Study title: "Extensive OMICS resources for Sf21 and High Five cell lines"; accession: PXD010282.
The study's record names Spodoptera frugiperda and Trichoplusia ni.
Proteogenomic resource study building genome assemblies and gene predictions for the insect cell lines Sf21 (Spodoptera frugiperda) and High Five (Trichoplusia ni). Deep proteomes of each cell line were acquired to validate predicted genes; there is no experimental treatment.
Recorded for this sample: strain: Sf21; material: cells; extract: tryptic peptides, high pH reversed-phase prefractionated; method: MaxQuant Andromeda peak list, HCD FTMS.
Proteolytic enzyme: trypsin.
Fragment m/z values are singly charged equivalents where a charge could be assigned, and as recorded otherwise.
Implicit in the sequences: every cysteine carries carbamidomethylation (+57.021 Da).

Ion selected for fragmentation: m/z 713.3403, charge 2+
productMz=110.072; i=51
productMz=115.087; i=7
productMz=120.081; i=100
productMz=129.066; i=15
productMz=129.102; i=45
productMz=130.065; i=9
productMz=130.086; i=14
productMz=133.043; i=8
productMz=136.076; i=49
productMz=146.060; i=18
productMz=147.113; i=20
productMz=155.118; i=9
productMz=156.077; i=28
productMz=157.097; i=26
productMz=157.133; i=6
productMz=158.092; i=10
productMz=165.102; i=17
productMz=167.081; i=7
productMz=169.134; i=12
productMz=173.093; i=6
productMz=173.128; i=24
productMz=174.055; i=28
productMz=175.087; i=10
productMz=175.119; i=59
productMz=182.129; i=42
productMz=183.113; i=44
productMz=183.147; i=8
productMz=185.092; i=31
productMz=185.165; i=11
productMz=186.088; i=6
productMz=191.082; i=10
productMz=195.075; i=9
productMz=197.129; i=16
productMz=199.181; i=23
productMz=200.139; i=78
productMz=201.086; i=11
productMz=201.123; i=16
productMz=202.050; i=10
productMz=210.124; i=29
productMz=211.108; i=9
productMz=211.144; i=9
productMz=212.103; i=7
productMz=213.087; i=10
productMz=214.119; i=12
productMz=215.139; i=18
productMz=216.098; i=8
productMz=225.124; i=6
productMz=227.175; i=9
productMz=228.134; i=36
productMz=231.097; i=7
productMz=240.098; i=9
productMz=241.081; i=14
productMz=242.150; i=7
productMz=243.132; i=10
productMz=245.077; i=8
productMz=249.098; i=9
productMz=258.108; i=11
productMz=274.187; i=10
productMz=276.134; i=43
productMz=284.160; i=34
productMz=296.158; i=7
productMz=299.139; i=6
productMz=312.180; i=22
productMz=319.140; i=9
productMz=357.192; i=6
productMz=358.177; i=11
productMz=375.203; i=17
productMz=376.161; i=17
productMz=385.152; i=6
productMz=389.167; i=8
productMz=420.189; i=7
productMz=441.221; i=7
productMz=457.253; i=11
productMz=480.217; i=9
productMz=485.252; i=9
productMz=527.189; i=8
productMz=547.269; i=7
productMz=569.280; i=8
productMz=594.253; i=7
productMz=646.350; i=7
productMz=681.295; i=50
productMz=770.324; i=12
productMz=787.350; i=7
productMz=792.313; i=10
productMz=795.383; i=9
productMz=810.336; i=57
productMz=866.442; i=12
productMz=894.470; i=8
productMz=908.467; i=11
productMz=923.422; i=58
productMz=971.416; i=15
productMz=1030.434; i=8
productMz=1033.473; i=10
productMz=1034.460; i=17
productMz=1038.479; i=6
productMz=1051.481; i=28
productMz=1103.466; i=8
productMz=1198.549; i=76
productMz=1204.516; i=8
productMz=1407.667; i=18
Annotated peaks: 175.119 is y1+ +R | 480.217 is y3+ +SW[Dioxidation] | 681.295 is y5+ +SN | 810.336 is y6+ +E | 923.422 is y7+ +L | 1051.481 is y8+ +Q | 1198.549 is y9+ +F | 228.134 is b2+ +QV | 375.203 is b3+ +F | 158.092 is y1-NH3+ | 376.161 is y2-NH3+ | 1033.473 is y8-H2O+ | 1034.460 is y8-NH3+ | 210.124 is b2-H2O+ | 211.108 is b2-NH3+ | 357.192 is b3-H2O+ | 358.177 is b3-NH3+ | 485.252 is b4-H2O+ | 200.139 is a2+ | 120.081 is imm. F
First choice: QVFQLESNSW[Dioxidation]R
Assignment confidence: 90%
Modified residues: dioxidation on W10
Mass error: -1.7 ppm
Explained intensity: 38%
Backbone bonds with an ion: 7 of 10
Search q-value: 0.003
Precursor neutral mass: 1424.666 Da